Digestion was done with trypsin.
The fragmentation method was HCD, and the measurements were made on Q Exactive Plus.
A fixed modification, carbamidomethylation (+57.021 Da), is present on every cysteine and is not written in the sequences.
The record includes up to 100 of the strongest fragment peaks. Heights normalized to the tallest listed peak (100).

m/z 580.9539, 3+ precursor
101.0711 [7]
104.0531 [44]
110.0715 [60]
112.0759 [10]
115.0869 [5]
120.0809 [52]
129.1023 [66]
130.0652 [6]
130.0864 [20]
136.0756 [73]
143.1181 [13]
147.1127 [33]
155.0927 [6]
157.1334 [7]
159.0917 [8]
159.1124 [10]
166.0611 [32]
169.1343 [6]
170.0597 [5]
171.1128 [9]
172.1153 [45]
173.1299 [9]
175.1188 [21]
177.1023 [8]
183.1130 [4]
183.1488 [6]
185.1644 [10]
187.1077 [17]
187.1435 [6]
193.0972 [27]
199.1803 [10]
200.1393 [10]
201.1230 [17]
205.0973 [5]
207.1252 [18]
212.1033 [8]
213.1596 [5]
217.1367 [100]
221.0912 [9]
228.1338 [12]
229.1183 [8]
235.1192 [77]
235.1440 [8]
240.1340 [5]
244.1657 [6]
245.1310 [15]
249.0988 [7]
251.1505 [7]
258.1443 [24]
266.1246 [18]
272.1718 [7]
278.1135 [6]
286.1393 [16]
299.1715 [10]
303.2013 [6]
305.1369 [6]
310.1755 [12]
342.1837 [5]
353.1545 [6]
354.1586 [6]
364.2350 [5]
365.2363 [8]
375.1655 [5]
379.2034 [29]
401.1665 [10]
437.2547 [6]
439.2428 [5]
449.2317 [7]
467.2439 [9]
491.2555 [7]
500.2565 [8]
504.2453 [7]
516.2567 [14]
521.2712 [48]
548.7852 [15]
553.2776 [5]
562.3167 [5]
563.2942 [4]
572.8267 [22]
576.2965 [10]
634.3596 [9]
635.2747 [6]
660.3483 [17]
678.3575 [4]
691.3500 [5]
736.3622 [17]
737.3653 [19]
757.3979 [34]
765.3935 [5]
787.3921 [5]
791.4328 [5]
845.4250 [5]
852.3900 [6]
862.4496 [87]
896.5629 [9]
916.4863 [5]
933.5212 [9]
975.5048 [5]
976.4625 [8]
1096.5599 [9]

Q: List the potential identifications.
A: {"MLDGLDPHPMLPNYK": 0.99}

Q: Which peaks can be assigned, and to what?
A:
Imm-M: 104.0531
Imm-H: 110.0715
y1-H2O: 129.1023
y1-NH3: 130.0864
Imm-Y: 136.0756
y1: 147.1127
a2: 217.1367
b2: 245.1310
LDG internal: 286.1393
y2: 310.1755
PML internal: 342.1837
PNY internal: 375.1655
DGLD internal: 401.1665
y8^2: 500.2565
y4-NH3: 504.2453
y4: 521.2712
y9^2: 548.7852
PMLPN internal: 553.2776
PHPML internal: 576.2965
y5: 634.3596
y12^2: 691.3500
y6: 765.3935
y7-NH3: 845.4250
y7: 862.4496
b9: 976.4625
y9: 1096.5599